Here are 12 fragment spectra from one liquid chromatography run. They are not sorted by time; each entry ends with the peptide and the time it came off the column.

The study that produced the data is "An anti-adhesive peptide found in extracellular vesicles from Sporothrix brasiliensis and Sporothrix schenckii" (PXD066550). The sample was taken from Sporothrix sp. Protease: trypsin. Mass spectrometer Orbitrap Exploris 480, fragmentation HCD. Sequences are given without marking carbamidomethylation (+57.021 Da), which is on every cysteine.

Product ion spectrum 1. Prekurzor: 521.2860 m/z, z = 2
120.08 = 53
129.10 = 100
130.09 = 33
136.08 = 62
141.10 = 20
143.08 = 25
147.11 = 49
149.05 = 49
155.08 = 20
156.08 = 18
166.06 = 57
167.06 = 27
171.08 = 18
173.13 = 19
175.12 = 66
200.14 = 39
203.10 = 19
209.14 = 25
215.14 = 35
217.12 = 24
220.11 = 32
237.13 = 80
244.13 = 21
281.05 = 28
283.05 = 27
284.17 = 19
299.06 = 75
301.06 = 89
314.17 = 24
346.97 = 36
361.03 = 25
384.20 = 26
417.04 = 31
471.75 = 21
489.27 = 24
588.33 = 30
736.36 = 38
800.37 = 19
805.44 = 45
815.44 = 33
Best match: VHFIFNHK
Confidence: high
Annotated peaks:
imm(F): 120.08
y1-18: 129.10
y1-17: 130.09
y1: 147.11
a2: 209.14
b2: 237.13
y2: 284.17
b3: 384.20
y7(2+): 471.75
y6: 805.44
tR = 36.8 min

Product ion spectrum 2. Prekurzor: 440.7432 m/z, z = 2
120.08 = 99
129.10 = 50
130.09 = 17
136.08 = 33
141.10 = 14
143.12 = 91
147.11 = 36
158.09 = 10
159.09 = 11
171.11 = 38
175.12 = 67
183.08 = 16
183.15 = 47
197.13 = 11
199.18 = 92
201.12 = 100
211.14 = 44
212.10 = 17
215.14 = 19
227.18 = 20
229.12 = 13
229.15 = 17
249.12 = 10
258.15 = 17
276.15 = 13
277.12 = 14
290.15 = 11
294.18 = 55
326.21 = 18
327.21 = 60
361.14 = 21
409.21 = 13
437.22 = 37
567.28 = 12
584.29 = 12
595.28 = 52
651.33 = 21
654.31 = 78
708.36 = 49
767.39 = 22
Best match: LLSSADFK
Confidence: high
Annotated peaks:
imm(F): 120.08
y1-18: 129.10
y1-17: 130.09
y1: 147.11
a2: 199.18
b2: 227.18
y2: 294.18
internal-SSAD: 361.14
y3: 409.21
y5: 567.28
y6: 654.31
y7: 767.39
tR = 44.0 min

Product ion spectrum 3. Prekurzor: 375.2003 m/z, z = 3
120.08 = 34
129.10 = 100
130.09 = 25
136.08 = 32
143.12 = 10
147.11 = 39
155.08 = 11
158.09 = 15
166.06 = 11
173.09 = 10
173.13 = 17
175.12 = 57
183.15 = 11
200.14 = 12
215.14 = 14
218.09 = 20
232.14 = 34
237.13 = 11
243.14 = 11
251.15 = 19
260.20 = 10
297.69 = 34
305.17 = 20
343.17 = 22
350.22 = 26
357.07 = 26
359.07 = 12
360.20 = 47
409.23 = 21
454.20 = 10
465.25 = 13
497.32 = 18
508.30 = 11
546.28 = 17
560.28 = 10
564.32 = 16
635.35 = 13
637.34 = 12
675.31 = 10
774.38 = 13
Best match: VLHVDAEQGR
Confidence: high
Annotated peaks:
y1-17: 158.09
y1: 175.12
y2: 232.14
y3-17: 343.17
b3: 350.22
y3: 360.20
internal-LHVD: 465.25
y5: 560.28
b5: 564.32
b6: 635.35
y6: 675.31
y7: 774.38
tR = 21.8 min

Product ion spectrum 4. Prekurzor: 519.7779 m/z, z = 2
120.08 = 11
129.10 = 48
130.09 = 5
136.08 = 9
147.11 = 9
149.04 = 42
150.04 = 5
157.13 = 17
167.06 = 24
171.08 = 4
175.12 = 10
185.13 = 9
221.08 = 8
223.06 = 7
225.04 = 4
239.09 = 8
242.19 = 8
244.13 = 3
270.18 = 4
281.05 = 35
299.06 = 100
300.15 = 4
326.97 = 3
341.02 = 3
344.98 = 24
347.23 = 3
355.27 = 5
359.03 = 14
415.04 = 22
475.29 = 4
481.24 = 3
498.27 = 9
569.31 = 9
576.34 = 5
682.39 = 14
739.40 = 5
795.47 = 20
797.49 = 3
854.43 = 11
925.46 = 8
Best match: LADYTGASLK
Confidence: high
Annotated peaks:
y1-18: 129.10
y1-17: 130.09
imm(Y): 136.08
y1: 147.11
a2: 157.13
b2: 185.13
y2-18: 242.19
b3: 300.15
y3: 347.23
y5: 475.29
y6: 576.34
y7: 739.40
y8: 854.43
y9: 925.46
tR = 38.4 min

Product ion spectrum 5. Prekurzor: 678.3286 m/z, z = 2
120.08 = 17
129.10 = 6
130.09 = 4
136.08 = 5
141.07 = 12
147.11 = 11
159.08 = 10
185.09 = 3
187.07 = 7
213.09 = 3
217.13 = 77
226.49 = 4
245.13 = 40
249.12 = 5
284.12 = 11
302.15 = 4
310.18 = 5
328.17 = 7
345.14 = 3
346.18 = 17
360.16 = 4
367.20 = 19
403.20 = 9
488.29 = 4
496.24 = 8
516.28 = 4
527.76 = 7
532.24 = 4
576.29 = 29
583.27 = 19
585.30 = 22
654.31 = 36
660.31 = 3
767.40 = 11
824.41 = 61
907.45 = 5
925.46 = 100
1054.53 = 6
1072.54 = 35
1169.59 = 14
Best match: ADPFTGIASEGYK
Confidence: high
Annotated peaks:
imm(F): 120.08
y1-18: 129.10
y1-17: 130.09
imm(Y): 136.08
y1: 147.11
a2: 159.08
internal-DP-28: 185.09
b2: 187.07
internal-DP: 213.09
internal-PF-28: 217.13
internal-PF: 245.13
internal-FT: 249.12
b3: 284.12
y2: 310.18
internal-PFT-18: 328.17
internal-ASEG: 345.14
internal-PFT: 346.18
internal-DPF: 360.16
y3: 367.20
internal-PFTG: 403.20
y4: 496.24
internal-PFTGI: 516.28
y10-18(2+): 527.76
b5: 532.24
y11-18(2+): 576.29
y5: 583.27
y11(2+): 585.30
y6: 654.31
y7: 767.40
y8: 824.41
y9-18: 907.45
y9: 925.46
y10-18: 1054.53
y10: 1072.54
y11: 1169.59
tR = 63.0 min

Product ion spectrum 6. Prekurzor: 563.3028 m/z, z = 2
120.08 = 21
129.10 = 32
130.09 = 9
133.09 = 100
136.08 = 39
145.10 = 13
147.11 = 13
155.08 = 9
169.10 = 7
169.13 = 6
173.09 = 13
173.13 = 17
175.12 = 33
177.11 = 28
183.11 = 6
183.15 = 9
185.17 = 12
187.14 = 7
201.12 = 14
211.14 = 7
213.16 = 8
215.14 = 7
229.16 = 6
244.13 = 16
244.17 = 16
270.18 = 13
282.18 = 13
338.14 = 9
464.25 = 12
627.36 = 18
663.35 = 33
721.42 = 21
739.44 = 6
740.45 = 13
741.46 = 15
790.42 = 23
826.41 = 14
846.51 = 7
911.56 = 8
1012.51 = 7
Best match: ISVYPSQFGK
Confidence: high
Annotated peaks:
imm(F): 120.08
y1-18: 129.10
y1-17: 130.09
imm(Y): 136.08
y1: 147.11
a2: 173.13
b2-18: 183.11
b2: 201.12
b3-18: 282.18
y6: 663.35
y7: 826.41
y9: 1012.51
tR = 54.8 min

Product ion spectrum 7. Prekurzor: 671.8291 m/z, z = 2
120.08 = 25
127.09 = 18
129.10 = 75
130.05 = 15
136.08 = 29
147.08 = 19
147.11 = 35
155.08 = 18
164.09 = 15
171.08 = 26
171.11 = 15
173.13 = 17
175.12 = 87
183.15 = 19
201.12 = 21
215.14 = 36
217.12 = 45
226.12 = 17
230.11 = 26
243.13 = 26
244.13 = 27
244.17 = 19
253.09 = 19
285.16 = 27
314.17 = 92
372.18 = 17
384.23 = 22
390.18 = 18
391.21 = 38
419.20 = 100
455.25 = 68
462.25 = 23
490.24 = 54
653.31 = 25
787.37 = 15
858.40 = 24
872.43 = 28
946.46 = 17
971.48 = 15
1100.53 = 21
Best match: LEELAEQEPER
Confidence: high
Annotated peaks:
y1: 175.12
a2: 215.14
b2: 243.13
b3: 372.18
y6: 787.37
y7: 858.40
y8: 971.48
y9: 1100.53
tR = 36.5 min

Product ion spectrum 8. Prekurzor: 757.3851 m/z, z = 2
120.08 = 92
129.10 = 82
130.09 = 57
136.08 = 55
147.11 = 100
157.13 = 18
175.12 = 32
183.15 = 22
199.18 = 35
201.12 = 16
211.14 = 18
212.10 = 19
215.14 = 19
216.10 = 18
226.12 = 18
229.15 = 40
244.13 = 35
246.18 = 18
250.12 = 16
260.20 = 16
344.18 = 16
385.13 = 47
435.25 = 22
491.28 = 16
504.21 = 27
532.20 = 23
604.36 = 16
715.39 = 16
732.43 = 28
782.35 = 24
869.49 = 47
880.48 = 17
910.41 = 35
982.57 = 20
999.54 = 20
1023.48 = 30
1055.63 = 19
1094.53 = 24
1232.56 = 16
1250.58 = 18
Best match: (-17.03)-QTDGFLHQLASSVK
Confidence: high
Annotated peaks:
imm(F): 120.08
y1-18: 129.10
y1-17: 130.09
y1: 147.11
y2-17: 229.15
y2: 246.18
b4: 385.13
y8(2+): 435.25
y5: 491.28
a5: 504.21
b5: 532.20
y6: 604.36
y7-17: 715.39
y7: 732.43
b7: 782.35
y8: 869.49
b8: 910.41
y9: 982.57
b9: 1023.48
b10: 1094.53
b12-18: 1250.58
tR = 88.9 min

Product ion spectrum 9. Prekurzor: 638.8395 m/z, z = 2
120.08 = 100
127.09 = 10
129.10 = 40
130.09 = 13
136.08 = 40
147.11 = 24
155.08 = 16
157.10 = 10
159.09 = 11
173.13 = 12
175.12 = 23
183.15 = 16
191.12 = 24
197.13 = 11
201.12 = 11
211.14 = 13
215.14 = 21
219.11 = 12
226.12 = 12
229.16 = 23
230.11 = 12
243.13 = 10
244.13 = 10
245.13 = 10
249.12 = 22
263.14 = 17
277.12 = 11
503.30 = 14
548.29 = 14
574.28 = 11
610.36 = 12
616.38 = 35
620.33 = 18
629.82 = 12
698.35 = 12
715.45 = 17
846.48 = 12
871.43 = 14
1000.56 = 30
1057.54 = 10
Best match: FEGPMVLSQLR
Confidence: high
Annotated peaks:
imm(F): 120.08
y1: 175.12
a2: 249.12
b2: 277.12
y4: 503.30
y5: 616.38
y6: 715.45
y7: 846.48
y9: 1000.56
tR = 80.2 min

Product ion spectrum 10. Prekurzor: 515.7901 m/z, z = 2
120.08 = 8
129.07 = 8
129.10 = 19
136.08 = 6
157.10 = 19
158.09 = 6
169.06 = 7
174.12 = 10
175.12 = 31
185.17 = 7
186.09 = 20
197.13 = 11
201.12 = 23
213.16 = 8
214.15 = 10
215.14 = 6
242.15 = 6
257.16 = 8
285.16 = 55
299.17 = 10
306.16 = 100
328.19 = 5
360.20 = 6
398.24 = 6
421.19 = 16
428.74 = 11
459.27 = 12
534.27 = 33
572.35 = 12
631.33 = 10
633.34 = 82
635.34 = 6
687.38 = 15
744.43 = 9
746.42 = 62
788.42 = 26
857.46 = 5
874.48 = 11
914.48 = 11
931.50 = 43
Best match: VGQIVLDMR
Confidence: high
Annotated peaks:
a2: 129.10
b2: 157.10
y1-17: 158.09
y1: 175.12
internal-IV-28: 185.17
internal-GQ: 186.09
internal-IV: 213.16
internal-QI-28: 214.15
internal-QI: 242.15
a3: 257.16
b3: 285.16
internal-GQI: 299.17
y2: 306.16
b4: 398.24
y3: 421.19
y7-18(2+): 428.74
y4: 534.27
y5: 633.34
y6: 746.42
y7-17: 857.46
y7: 874.48
y8-17: 914.48
y8: 931.50
tR = 58.1 min

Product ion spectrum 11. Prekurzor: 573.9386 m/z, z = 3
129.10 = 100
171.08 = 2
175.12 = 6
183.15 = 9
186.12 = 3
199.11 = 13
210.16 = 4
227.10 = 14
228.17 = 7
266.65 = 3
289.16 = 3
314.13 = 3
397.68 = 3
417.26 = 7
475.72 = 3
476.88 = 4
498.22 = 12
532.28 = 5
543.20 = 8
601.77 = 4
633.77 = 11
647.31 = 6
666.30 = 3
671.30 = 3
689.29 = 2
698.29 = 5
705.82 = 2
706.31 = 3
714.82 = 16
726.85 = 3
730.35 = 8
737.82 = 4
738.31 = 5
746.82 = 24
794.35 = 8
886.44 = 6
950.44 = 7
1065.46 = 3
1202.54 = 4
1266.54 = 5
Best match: KVPESNDGVM(+15.99)DDKNR
Confidence: high
Annotated peaks:
y1: 175.12
b2-18: 210.16
b2: 228.17
y4(2+): 266.65
y2: 289.16
internal-PES: 314.13
y6(2+): 397.68
y3: 417.26
y8(2+): 475.72
y13(3+): 498.22
y4: 532.28
internal-PESND: 543.20
y11-64(2+): 601.77
y11(2+): 633.77
y5: 647.31
y12-64(2+): 666.30
y12-18(2+): 689.29
y12(2+): 698.29
y13-64(2+): 714.82
y6-64: 730.35
y13-18(2+): 737.82
y13-17(2+): 738.31
y13(2+): 746.82
y6: 794.35
y8-64: 886.44
y8: 950.44
y9: 1065.46
y11-64: 1202.54
y11: 1266.54
tR = 12.4 min

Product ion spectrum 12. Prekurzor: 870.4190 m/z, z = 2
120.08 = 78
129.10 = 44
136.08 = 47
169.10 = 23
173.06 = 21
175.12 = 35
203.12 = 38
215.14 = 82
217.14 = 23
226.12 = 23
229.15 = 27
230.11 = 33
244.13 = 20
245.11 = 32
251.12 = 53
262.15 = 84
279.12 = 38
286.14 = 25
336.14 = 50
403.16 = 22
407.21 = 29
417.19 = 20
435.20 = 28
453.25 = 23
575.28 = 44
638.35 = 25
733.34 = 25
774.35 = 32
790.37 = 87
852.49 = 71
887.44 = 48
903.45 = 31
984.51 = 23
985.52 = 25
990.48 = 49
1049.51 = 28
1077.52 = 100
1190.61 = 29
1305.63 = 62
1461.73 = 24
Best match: FMGVDISSIGGTPTDSR
Confidence: high
Annotated peaks:
imm(F): 120.08
y1: 175.12
a2: 251.12
y2: 262.15
b2: 279.12
b3: 336.14
internal-MGVD: 403.16
b4-18: 417.19
y5: 575.28
y7: 733.34
y8: 790.37
y9: 903.45
y10: 990.48
y11: 1077.52
y12: 1190.61
y13: 1305.63
y15: 1461.73
tR = 80.1 min